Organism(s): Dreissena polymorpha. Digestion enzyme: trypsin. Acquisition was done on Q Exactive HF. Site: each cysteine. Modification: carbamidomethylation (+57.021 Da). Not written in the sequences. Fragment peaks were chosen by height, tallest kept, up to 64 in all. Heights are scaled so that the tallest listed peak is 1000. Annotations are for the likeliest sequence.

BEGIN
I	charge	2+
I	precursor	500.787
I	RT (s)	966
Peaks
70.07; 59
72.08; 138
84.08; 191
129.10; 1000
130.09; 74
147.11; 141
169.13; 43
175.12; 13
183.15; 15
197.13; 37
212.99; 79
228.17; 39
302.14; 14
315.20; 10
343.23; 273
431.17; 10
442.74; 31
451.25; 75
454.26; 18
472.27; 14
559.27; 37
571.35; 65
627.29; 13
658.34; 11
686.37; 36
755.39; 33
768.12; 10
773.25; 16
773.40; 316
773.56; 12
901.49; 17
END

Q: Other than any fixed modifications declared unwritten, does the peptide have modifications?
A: Modifications to report: none.

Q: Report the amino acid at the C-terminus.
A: K (lysine).

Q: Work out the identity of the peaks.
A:
y1+ +K	147.11
y3+ +PV	343.23
y4+ +E	472.27
y5+ +V	571.35
y6+ +D	686.37
y7+ +S	773.40
y8+ +K	901.49
y8++	451.25
b2+ +VK	228.17
b3+ +S	315.20
b6+ +DVE	658.34
b7+ +P	755.39
y1-H2O+	129.10
y1-NH3+	130.09
y4-H2O+	454.26
y8-NH3++	442.74
internal-PV-CO	169.13
internal-PV	197.13
internal-SDV	302.14
Imm-P	70.07
Imm-V	72.08
Imm-K-NH3	84.08

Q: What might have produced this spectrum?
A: VKSDVEPVK
Match probability: 99%

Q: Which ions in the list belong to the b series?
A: b2, b3, b6 and b7.

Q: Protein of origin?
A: Apple domain-containing protein (DPMN_062230, A0A9D4C9F4), residues 284 to 292.